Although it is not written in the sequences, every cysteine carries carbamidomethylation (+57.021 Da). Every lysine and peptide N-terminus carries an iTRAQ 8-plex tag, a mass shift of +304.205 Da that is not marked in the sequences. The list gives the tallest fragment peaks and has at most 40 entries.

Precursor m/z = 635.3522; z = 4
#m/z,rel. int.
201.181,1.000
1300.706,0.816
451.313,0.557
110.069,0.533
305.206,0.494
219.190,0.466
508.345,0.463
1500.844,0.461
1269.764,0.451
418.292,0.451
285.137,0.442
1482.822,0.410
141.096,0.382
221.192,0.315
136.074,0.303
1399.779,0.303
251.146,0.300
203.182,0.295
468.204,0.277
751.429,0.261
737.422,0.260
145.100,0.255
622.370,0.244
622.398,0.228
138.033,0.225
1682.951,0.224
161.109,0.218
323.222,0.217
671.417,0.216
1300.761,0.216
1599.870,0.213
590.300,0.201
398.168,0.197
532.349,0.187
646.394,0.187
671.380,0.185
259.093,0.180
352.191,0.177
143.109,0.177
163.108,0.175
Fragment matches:
451.313	y1
508.345	y2
622.370	y3
737.422	y4
418.292	b1
1300.706	b9
1399.779	b10
1500.844	b11
1599.870	b12
1482.822	b11-H2O
1682.951	b13-H2O
Candidate sequences:
1. ISEIRPGQDVTVTTDNGK, probability 99%
PTMs: only the fixed ones; Matched intensity: 33%; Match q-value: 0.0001; Observed mass: 2537.380 Da; Residues the ladder does not order: S2-D9

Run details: Sample origin: Arachis hypogaea. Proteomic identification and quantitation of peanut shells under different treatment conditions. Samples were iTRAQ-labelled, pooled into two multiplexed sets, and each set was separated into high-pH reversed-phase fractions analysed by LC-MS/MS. Sample conditions: run type: fraction series; material: shell; extract: high-pH reversed-phase peptide fraction; itraq channels: mixed treatment conditions. Protease for the digest: trypsin. The peptides were measured on TripleTOF 5600.